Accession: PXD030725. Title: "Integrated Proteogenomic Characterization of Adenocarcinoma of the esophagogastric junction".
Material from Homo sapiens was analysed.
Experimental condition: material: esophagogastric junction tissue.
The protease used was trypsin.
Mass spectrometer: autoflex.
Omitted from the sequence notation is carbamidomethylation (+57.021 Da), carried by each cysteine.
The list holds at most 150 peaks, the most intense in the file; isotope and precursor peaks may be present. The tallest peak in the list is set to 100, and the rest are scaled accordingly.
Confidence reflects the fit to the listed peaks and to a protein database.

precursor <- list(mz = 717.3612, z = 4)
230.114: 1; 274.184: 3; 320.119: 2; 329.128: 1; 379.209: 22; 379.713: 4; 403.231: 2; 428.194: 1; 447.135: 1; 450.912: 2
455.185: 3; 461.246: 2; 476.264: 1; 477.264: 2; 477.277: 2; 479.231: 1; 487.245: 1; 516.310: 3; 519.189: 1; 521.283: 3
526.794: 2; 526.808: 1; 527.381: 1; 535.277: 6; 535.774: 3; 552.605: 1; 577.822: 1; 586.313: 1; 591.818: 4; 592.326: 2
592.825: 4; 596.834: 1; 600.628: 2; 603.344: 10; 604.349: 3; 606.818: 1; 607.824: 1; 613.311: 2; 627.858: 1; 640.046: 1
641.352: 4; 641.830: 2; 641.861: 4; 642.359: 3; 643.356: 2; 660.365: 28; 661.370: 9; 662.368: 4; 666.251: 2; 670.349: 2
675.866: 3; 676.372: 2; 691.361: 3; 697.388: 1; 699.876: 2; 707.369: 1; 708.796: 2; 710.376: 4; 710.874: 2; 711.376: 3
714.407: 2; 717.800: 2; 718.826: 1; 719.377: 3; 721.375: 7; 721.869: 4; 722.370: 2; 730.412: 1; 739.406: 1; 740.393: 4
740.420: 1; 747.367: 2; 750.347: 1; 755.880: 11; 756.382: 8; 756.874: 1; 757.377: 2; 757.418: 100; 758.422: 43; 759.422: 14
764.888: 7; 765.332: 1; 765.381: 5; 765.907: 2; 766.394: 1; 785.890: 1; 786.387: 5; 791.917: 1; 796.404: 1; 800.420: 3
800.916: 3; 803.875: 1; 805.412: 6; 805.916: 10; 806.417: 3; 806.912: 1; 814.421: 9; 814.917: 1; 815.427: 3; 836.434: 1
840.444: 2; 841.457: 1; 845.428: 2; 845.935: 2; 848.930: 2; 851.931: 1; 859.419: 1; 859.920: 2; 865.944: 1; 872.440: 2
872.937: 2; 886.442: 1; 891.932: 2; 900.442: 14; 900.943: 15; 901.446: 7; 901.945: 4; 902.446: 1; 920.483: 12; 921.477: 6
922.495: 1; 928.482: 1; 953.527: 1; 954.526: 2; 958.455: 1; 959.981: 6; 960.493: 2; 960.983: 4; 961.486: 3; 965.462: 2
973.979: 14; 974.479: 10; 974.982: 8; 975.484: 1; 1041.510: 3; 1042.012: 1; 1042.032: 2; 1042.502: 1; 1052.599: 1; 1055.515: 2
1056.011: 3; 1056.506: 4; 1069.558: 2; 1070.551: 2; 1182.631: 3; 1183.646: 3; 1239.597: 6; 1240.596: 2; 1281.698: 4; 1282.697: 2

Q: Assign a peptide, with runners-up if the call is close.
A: TQPLQHHNLLVCSVN(deam)GFYPGSIEVR
Chance of being right: 95%

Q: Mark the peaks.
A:
274.184: y2
403.231: y3
516.310: y4
603.344: y5
660.365: y6
757.418: y7
379.209: y7(2+)
920.483: y8
1239.597: y11
230.114: b2
1069.558: b9
535.277: b9(2+)
1182.631: b10
591.818: b10(2+)
1281.698: b11
641.352: b11(2+)
721.375: b12(2+)
764.888: b13(2+)
814.421: b14(2+)
900.442: b16(2+)
600.628: b16(3+)
973.979: b17(2+)
1055.515: b18(2+)
586.313: y5-17
739.406: y7-18
740.393: y7-17
755.880: b13-18(2+)
805.412: b14-18(2+)
805.916: b14-17(2+)
891.932: b16-17(2+)
965.462: b17-17(2+)
476.264: internal-PLQH
379.713: y7(2+) M+1
535.774: b9(2+) M+1
604.349: y5 M+1
661.370: y6 M+1
662.368: y6 M+2
756.382: b13-18(2+) M+1
758.422: y7 M+1
759.422: y7 M+2
806.417: b14-17(2+) M+1
806.912: b14-17(2+) M+2
814.917: b14(2+) M+1
900.943: b16(2+) M+1
901.446: b16(2+) M+2
901.945: b16(2+) M+3
974.479: b17(2+) M+1
974.982: b17(2+) M+2
975.484: b17(2+) M+3
1056.011: b18(2+) M+1
1056.506: b18(2+) M+2
1240.596: y11 M+1
1282.697: b11 M+1

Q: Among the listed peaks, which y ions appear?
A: y2, y3, y4, y5, y6, y7, y8 and y11.

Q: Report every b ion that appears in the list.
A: b2, b9, b10, b11, b12, b13, b14, b16, b17 and b18.